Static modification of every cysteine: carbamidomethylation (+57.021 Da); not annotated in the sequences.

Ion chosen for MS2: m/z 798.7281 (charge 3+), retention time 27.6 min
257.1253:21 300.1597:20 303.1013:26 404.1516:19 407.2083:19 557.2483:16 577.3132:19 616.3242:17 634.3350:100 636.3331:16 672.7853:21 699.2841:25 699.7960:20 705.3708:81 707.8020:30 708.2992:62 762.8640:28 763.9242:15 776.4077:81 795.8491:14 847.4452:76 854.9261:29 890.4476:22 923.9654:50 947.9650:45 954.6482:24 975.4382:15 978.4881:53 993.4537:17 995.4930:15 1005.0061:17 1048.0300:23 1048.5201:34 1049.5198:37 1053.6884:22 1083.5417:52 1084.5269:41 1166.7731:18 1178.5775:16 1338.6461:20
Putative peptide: VEASLDALASVTDGASSRPGSFEK
Chance of being right: 90%
Other candidates: -
Mods: none
Intensity explained: 25%
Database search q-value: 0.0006
Protein's organism: Myxococcus xanthus
Neutral mass: 2393.162 Da
Order not fixed by the main ion series: V1-E2, S4-L5, L8-A9, S10-V11, T12-K24
Peak identities:
ion	m/z
b3+	300.1597
y15++	762.8640
y17++	854.9261
y18++	890.4476
y19++	947.9650
y20-H2O++	995.4930
y21++	1048.0300
y10-NH3+	1048.5201
y10-NH3+ 13C	1049.5198
y22++	1083.5417
y13+	1338.6461

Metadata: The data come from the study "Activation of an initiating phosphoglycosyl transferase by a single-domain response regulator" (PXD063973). Derived from Myxococcus xanthus DK 1622. Conditions of this sample: strain: DK1622 background; material: cells. The proteins had been digested by trypsin. Fragmentation: HCD; instrument: Orbitrap Exploris 480.